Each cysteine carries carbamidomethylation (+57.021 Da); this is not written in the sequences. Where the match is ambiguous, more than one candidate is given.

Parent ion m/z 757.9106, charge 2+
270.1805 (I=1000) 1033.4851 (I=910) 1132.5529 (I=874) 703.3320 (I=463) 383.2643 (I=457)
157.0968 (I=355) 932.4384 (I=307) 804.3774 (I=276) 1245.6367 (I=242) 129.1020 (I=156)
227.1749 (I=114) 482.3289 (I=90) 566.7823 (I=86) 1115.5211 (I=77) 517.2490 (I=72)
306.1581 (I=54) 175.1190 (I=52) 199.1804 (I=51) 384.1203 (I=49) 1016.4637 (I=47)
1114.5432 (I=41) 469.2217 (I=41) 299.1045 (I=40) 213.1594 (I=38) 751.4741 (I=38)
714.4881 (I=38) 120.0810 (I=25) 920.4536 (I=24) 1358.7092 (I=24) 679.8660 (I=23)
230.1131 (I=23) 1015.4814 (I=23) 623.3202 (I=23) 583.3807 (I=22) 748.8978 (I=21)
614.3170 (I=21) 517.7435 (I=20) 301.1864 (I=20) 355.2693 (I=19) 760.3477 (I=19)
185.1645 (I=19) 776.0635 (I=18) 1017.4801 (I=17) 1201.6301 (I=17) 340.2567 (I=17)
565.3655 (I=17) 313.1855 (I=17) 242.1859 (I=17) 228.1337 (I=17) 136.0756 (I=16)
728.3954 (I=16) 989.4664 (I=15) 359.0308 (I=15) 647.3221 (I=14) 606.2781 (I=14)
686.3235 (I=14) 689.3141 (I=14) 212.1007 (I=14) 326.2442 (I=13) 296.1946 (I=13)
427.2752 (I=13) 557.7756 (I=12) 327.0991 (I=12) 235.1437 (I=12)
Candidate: (carb)-ILIVTQTPHYMR
Estimated confidence: very high, 99%
Modifications: carbamylation on the N-terminus | Formula: C68H111N19O18S | Measured neutral mass: 1513.807 Da
Fragment annotation: 129.1020 (a1); 136.0756 (immonium Y); 157.0968 (b1); 175.1190 (y1); 185.1645 (internal-IV-28); 199.1804 (internal-LI-28); 212.1007 (internal-TQ-18); 213.1594 (internal-IV); 227.1749 (internal-LI); 230.1131 (internal-TQ); 242.1859 (a2); 270.1805 (b2); 306.1581 (y2); 326.2442 (internal-LIV); 355.2693 (a3); 383.2643 (b3); 469.2217 (y3); 482.3289 (b4); 517.2490 (y8^2+); 557.7756 (y9-18^2+); 565.3655 (b5-18); 566.7823 (y9^2+); 583.3807 (b5); 606.2781 (y4); 614.3170 (y10-18^2+); 623.3202 (y10^2+); 679.8660 (y11^2+); 703.3320 (y5); 748.8978 (precursor-18^2+); 804.3774 (y6); 932.4384 (y7); 1015.4814 (y8-18); 1016.4637 (y8-17); 1033.4851 (y8); 1114.5432 (y9-18); 1115.5211 (y9-17); 1132.5529 (y9); 1245.6367 (y10); 1358.7092 (y11)

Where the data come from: The specimen is from Homo sapiens. Sample details: run type: fraction series; strain: HEK293; material: cells; fraction: 21. Protein cleavage by trypsin. Precursors were fragmented using HCD.